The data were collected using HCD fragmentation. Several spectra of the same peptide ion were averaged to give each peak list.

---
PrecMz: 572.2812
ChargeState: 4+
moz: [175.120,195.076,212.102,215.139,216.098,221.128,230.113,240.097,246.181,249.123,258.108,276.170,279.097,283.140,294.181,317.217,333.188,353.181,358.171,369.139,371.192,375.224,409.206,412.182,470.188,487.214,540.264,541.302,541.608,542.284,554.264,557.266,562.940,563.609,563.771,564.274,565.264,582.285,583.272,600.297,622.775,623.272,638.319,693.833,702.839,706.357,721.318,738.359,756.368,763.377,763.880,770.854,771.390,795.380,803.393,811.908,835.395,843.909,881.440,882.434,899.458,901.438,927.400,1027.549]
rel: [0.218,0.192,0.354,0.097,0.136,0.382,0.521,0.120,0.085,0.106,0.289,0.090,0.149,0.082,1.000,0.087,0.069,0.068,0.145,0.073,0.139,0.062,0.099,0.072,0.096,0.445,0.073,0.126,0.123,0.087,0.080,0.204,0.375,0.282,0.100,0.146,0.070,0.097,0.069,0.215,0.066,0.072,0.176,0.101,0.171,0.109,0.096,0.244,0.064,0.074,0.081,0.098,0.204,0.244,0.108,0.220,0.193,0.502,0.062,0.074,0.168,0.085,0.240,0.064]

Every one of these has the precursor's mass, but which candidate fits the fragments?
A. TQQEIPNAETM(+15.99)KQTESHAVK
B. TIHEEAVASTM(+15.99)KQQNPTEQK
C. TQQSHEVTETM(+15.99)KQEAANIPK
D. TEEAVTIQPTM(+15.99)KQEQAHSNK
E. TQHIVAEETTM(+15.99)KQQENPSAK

Choice A, TQQEIPNAETM(+15.99)KQTESHAVK.

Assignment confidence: 0.99
Peak labels:
ion	m/z
y2	246.181
y3	317.217
y5	541.302
y7	771.390
y8	899.458
y9	1027.549
y11(2+)	638.319
y12(2+)	702.839
y13(2+)	738.359
y14(2+)	795.380
y15(2+)	843.909
y15(3+)	562.940
b2	230.113
b3	358.171
b4	487.214
b5	600.297
b8	882.434
y8-H2O	881.440
y12-H2O(2+)	693.833
y13-CH4SO(2+)	706.357
y14-CH4SO(2+)	763.377
y15-CH4SO(2+)	811.908
y15-NH3(2+)	835.395
b2-H2O	212.102
b4-NH3	470.188
b5-H2O	582.285
b5-NH3	583.272
QE-H2O internal	240.097
QE internal	258.108
PNA internal	283.140
QEI-H2O internal	353.181
QEI internal	371.192
PNAE internal	412.182
y14-CH4SO(2+) 13C	763.880